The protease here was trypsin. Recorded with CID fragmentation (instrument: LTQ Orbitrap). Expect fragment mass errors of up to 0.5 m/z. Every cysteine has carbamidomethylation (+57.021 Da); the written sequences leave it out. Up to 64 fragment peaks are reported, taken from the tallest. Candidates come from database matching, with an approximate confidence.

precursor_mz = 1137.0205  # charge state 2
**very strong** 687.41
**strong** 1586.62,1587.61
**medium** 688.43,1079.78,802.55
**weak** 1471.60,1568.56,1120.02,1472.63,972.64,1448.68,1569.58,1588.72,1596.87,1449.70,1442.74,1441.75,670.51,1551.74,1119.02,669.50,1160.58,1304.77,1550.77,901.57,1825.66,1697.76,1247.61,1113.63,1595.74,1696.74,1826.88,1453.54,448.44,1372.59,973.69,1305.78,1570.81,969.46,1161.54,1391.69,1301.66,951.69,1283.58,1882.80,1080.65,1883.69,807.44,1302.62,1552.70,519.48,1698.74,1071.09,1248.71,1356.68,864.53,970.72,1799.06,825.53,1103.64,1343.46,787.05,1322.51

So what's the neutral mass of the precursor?
Using (m/z − 1.00728) × 2, the mass is 2272.026 Da.

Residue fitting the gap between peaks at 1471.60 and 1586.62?
The gap is 115.02, which matches aspartate (D), residue mass 115.03.

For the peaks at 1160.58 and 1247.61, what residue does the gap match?
For a gap of 87.03, the match is serine (S), with residue mass 87.03.

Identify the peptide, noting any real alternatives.
1) DKFGETFGSGSGMAVDPAAWSR	very high

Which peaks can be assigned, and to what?
y6 at 687.41; y7 at 802.55; y8 at 901.57; y9 at 972.64; y10 at 1103.64; y11 at 1160.58; y12 at 1247.61; y13 at 1304.77; y14 at 1391.69; y15 at 1448.68; y16 at 1595.74; y17 at 1696.74; y21++ at 1079.78; b9 at 969.46; b11 at 1113.63; b13 at 1301.66; b14 at 1372.59; b15 at 1471.60; b16 at 1586.62; y6-H2O at 669.50; y6-NH3 at 670.51; b7-H2O at 807.44; b13-H2O at 1283.58; b15-H2O at 1453.54; b16-H2O at 1568.56; y6 isotope at 688.43; y9 isotope at 973.69; y11 isotope at 1161.54; y12 isotope at 1248.71; b13 isotope at 1302.62; y13 isotope at 1305.78; y15 isotope at 1449.70; b15 isotope at 1472.63; b16 isotope at 1587.61; y17 isotope at 1697.76

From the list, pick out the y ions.
y6, y7, y8, y9, y10, y11, y12, y13, y14, y15, y16, y17 and y21.